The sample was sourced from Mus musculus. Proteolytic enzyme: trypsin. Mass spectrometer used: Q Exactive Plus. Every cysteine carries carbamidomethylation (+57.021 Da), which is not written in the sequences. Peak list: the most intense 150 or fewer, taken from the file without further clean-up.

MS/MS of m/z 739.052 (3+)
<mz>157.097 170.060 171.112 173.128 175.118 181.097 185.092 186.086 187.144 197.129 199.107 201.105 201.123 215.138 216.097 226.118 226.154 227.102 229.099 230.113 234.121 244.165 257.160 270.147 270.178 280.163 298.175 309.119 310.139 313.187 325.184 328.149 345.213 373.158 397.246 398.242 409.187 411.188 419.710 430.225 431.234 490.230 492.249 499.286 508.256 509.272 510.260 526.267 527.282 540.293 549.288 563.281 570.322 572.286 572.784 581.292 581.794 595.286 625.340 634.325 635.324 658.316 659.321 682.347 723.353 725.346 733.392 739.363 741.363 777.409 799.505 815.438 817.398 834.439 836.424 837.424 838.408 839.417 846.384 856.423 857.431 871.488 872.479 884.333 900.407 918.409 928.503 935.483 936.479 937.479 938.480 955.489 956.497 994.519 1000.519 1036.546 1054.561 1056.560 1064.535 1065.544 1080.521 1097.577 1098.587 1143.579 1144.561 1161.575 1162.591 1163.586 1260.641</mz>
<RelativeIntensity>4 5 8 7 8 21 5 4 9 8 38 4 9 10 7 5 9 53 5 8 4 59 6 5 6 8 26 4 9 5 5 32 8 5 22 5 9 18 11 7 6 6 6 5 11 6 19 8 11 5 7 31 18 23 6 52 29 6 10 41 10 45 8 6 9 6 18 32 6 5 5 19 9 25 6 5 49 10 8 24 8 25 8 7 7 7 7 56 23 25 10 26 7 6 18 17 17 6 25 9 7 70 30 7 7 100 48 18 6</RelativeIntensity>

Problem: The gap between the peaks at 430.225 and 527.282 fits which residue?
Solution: Observed difference: 97.057. Matching residue: proline (P). Residue mass: 97.053.

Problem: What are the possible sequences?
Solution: LTQSPMPTVVPETTVAM(ox)ATPK
P(correct): 99%

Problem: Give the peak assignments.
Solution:
ion	m/z
y2 +PK	244.165
y3 +T	345.213
y5 +M(ox)A	563.281
y6 +A	634.325
y7 +V	733.392
y8 +T	834.439
y9 +T	935.483
y10 +E	1064.535
y11 +P	1161.575
y11++	581.292
y12 +V	1260.641
b2 +LT	215.138
b4 +QS	430.225
b5 +P	527.282
b6 +M	658.316
b8 +PT	856.423
b9 +V	955.489
b10 +V	1054.561
y2-H2O	226.154
y4-H2O	398.242
y6-CH4SO	570.322
y8-NH3	817.398
y9-CH4SO	871.488
y11-CH4SO	1097.577
y11-H2O	1143.579
y11-NH3	1144.561
y11-H2O++	572.286
y16-NH3++	836.424
b2-H2O	197.129
b3-H2O	325.184
b5-H2O	509.272
b5-NH3	510.260
b8-H2O	838.408
b9-H2O	937.479
b10-H2O	1036.546
a2	187.144
a5	499.286
int. SP-CO	157.097
int. VA	171.112
int. TV-CO	173.128
int. PT-H2O	181.097
int. SP	185.092
int. PT	199.107
int. PM-CO	201.105
int. TV	201.123
int. QS	216.097
int. PE	227.102
int. PM	229.099
int. TQ	230.113
int. PTV-H2O	280.163
int. PTV	298.175
int. PET-H2O	310.139
int. PET	328.149
int. PTVV	397.246
int. PMPTV	526.267
int. PMPTVV	625.340
y11-H2O++ iso1	572.784
y11++ iso1	581.794
y6 iso1	635.324
b6 iso1	659.321
b8-H2O iso1	839.417
b8 iso1	857.431
y9 iso1	936.479
b9-H2O iso1	938.480
b9 iso1	956.497
y10 iso1	1065.544
y11-CH4SO iso1	1098.587